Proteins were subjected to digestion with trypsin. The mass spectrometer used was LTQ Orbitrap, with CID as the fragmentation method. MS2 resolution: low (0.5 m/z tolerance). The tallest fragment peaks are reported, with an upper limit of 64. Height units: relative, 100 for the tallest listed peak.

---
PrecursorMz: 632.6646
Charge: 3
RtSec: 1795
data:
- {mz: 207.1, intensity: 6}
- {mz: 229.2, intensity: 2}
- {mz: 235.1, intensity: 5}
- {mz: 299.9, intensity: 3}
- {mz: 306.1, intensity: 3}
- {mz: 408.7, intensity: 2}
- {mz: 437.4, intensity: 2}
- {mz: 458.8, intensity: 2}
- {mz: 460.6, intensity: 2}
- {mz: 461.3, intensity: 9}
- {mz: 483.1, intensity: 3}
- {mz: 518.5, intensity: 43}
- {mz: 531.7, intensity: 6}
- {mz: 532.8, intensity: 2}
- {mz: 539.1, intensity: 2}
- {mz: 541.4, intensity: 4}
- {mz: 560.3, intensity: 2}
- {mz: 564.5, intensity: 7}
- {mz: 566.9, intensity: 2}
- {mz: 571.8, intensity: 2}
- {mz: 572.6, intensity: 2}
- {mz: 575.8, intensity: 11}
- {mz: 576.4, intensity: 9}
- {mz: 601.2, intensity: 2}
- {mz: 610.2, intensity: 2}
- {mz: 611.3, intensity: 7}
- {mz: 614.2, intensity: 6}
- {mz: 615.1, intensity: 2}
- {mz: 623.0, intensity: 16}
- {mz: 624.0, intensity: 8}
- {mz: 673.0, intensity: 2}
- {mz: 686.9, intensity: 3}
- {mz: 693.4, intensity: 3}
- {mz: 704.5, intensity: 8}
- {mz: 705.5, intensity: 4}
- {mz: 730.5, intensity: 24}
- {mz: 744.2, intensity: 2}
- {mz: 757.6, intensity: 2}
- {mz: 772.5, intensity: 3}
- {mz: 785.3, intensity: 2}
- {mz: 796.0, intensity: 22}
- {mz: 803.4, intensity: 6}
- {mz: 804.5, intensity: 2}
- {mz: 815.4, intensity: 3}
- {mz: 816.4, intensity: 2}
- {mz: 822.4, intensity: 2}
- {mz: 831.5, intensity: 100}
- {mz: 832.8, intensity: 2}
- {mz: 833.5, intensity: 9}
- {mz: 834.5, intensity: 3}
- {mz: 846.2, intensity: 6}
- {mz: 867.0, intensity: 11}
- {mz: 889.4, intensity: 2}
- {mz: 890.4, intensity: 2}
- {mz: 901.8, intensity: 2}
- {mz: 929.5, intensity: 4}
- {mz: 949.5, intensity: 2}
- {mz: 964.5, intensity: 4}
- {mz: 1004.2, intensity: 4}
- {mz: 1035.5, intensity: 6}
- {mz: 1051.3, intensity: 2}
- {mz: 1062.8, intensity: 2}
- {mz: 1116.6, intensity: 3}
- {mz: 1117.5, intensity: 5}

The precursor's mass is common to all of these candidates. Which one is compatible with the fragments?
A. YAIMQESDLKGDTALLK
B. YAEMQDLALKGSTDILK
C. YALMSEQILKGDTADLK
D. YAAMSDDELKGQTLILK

Which one? D, YAAMSDDELKGQTLILK. How many b and y ions does each candidate match? 4 for A, 6 for B, 4 for C and 11 for D.

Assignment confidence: confident
Fragment assignments:
a2: 207.1
b2: 235.1
b3: 306.1
y12²⁺: 686.9
y13²⁺: 730.5
y7: 772.5
y14²⁺: 796.0
y15²⁺: 831.5